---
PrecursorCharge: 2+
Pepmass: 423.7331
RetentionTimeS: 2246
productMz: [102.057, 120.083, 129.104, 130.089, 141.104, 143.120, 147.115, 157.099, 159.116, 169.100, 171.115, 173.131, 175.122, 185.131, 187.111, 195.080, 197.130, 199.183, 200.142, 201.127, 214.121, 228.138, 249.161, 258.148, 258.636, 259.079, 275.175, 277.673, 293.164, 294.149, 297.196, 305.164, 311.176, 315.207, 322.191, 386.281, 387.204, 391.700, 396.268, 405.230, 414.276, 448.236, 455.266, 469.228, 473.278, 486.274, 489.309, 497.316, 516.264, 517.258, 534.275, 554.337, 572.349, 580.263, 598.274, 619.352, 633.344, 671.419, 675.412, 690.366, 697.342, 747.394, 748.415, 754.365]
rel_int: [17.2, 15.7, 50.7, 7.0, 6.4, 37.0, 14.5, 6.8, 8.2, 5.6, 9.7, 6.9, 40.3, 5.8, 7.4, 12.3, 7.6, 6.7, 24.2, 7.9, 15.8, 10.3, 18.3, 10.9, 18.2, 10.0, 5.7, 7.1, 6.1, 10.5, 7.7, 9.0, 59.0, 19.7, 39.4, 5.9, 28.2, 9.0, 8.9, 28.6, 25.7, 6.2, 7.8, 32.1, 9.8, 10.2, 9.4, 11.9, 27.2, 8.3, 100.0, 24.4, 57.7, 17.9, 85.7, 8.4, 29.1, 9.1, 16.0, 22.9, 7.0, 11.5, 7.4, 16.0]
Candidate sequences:
  VNFVPDR (0.90)
Elemental formula: C38H59N11O11; Theoretical neutral mass: 845.4396 Da; Bonds covered: 5 of 6; Taxon: Brochothrix thermosphacta; Observed mass: 845.452 Da
Interpreted peaks: [(175.122, "y1"), (387.204, "y3"), (486.274, "y4"), (633.344, "y5"), (747.394, "y6"), (214.121, "b2"), (120.083, "imm. F")]
Likely co-fragmented peptide: KSVVTGVEM(+15.99)FR/3 at m/z 423.57, with b3 315.207, y2 322.191, b4 414.276, y3 469.228, b6 572.349, y4 598.274, b7 671.419, y5 697.342, y6 754.365

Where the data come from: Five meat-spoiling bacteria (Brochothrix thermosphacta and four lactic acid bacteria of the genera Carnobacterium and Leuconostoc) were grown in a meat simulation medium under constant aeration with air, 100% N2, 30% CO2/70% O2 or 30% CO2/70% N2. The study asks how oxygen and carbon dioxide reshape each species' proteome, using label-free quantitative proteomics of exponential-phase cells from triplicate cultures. Sample details: material: bacterial cells; medium: meat simulation medium; time: exponential growth phase. The peptides come from proteins digested with trypsin. Spectra were recorded on Q Exactive HF-X using HCD fragmentation.